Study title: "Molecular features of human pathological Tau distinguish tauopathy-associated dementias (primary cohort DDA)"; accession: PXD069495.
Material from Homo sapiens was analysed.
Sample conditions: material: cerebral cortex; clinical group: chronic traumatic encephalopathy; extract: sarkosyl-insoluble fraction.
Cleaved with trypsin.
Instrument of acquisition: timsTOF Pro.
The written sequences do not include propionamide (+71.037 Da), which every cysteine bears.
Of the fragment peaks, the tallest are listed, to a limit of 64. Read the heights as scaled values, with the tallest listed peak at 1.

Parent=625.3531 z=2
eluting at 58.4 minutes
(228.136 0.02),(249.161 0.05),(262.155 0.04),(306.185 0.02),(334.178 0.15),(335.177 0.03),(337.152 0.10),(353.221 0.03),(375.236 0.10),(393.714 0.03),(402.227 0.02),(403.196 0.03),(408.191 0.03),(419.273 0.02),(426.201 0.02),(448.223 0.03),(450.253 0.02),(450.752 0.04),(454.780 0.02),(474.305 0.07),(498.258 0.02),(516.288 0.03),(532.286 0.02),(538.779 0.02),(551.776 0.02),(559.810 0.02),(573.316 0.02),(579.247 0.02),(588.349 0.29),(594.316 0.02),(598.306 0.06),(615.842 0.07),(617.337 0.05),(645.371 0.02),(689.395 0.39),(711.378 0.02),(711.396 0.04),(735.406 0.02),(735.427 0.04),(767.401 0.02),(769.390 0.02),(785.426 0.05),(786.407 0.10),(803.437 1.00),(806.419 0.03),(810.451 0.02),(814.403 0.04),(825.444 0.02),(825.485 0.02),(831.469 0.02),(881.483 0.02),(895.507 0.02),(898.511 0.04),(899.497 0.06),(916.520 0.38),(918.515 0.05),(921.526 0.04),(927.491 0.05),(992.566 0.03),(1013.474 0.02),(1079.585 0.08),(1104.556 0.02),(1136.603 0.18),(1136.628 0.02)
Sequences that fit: {"LGYLNTNVLSR": "99%"}
Modified residues: none
Molecular formula: C55H92N16O17
Calculated mass: 1248.6826 Da
Matched intensity: 70%
Bonds covered: 9 of 10
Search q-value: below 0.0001
Protein's organism: Homo sapiens
Measured neutral mass: 1248.692 Da
Cleavage: one end was not made by the enzyme
Order taken from the database: S10-R11
Interpreted peaks:
internal LN: 228.136
y2: 262.155
a3: 306.185
b3: 334.178
y3: 375.236
y7-NH3++: 393.714
y7++: 402.227
internal GYLN: 448.223
y8-NH3++: 450.253
y4: 474.305
y10-H2O++: 559.810
y5: 588.349
y6: 689.395
y7-H2O: 785.426
y7-NH3: 786.407
y7: 803.437
y8-H2O: 898.511
y8-NH3: 899.497
y8: 916.520
y9: 1079.585
y10: 1136.603